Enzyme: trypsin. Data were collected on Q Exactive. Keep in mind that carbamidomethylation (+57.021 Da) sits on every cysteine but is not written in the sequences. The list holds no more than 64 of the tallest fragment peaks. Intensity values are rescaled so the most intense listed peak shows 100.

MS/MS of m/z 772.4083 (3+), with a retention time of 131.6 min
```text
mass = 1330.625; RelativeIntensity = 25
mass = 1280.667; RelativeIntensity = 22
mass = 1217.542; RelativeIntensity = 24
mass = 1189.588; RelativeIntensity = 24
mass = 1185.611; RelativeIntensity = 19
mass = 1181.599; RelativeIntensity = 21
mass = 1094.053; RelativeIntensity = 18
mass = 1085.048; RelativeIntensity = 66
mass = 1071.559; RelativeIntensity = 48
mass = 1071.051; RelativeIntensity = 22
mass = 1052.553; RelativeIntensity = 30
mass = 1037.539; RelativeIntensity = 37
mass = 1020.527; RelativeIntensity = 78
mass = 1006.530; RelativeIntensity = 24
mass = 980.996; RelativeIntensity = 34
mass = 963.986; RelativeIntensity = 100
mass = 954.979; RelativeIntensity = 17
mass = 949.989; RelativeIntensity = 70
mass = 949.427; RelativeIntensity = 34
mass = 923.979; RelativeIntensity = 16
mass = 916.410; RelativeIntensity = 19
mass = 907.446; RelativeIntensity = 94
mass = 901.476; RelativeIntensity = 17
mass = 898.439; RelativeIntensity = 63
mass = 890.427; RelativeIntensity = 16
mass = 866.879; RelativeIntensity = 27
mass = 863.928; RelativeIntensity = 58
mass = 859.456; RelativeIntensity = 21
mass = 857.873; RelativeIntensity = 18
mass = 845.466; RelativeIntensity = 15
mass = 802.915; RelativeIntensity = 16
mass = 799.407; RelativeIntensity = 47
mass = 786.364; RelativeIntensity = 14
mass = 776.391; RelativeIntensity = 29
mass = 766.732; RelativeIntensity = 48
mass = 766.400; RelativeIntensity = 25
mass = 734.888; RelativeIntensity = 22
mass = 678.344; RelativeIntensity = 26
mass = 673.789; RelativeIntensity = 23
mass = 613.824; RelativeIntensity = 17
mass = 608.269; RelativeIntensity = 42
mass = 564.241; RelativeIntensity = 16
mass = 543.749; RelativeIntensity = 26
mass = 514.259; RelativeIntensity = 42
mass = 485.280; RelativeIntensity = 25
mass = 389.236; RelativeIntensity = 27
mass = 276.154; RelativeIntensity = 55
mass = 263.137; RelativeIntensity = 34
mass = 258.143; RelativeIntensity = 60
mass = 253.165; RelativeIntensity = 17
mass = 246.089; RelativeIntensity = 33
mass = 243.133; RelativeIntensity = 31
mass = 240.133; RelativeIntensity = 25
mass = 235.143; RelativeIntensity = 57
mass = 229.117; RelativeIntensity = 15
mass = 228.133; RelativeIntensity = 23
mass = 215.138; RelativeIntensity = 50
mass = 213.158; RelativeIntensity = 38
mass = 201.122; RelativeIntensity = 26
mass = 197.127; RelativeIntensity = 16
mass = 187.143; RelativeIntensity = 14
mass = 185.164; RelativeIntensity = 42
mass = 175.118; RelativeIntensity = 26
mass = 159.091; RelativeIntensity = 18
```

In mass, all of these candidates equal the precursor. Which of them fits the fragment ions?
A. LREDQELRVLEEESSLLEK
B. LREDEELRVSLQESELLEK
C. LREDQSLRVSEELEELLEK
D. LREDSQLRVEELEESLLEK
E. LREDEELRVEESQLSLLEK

LREDSQLRVEELEESLLEK, option D. b and y ions with a match: 9 for A, 10 for B, 8 for C, 13 for D and 9 for E.

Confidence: almost certain, 99%
Matched peaks: {"y2": 276.154, "y3": 389.236, "y15++": 901.476, "b4": 514.259, "b10++": 613.824, "b11++": 678.344, "b12++": 734.888, "b13++": 799.407, "b14++": 863.928, "b15++": 907.446, "b16++": 963.986, "b17++": 1020.527, "b18++": 1085.048, "y2-H2O": 258.143, "y9-H2O": 1071.559, "y16-H2O++": 949.989, "b2-NH3": 253.165, "b15-H2O++": 898.439, "b16-H2O++": 954.979, "precursor-H2O+++": 766.400, "precursor-NH3+++": 766.732, "int(SL)": 201.122, "int(EL-CO)": 215.138, "int(VE)": 229.117, "int(EL)": 243.133, "int(SQLR)": 485.280}